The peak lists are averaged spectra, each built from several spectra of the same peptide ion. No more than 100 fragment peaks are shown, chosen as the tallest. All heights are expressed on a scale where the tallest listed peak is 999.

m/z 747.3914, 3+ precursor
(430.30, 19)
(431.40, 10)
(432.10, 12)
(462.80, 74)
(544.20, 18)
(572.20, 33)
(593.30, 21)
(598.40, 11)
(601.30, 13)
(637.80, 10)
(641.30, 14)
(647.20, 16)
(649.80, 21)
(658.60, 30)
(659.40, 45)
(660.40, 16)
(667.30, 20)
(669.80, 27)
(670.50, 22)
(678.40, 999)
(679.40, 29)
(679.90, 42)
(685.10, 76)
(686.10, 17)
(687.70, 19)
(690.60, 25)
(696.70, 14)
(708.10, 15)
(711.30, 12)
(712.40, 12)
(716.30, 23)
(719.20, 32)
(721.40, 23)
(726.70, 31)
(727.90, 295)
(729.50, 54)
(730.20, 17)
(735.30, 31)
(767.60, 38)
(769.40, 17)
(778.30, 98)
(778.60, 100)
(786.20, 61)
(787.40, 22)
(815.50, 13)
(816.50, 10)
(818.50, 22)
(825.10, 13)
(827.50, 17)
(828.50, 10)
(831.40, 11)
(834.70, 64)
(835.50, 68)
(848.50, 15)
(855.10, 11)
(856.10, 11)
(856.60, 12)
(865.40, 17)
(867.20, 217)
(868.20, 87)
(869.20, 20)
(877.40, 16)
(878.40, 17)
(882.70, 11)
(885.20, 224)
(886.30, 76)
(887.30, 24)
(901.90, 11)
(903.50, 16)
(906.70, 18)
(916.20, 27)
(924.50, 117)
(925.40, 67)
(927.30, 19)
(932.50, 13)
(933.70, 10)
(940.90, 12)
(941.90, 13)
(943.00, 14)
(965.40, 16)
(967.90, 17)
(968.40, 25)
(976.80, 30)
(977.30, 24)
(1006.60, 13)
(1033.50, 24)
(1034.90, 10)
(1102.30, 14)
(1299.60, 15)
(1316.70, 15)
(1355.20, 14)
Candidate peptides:
1) VEETLLTVPGNYPAYYAAIR: confident, 99%
Modified residues: none | Formula: C104H158N24O31 | Monoisotopic mass: 2239.1525 Da | Intensity explained: 65% | From protein: Uncharacterized oxidoreductase YdgJ (ydgJ, P77376) | Protein positions: 288-307 | Protein's organism: Escherichia coli | Order not fixed by the main ion series: V1-L5, P9-Y12, P13-Y15, Y16-A18
Annotated peaks: 462.80 [y8(2+)], 572.20 [b5], 593.30 [y5], 649.80 [b12-H2O(2+)], 658.60 [b12(2+)], 678.40 [y12(2+)], 685.10 [b6], 686.10 [b6 iso1], 727.90 [y13(2+)], 778.60 [y14(2+)], 786.20 [b7], 834.70 [y15(2+)], 867.20 [b8-H2O], 868.20 [b8-H2O iso1], 885.20 [b8], 886.30 [b8 iso1], 924.50 [y8], 925.40 [y8 iso1], 976.80 [b18(2+)], 1033.50 [b19(2+)]

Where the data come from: The sample originates from Escherichia coli. Which fragmentation method? CID. The fragment scans are low resolution (about ±0.5 m/z).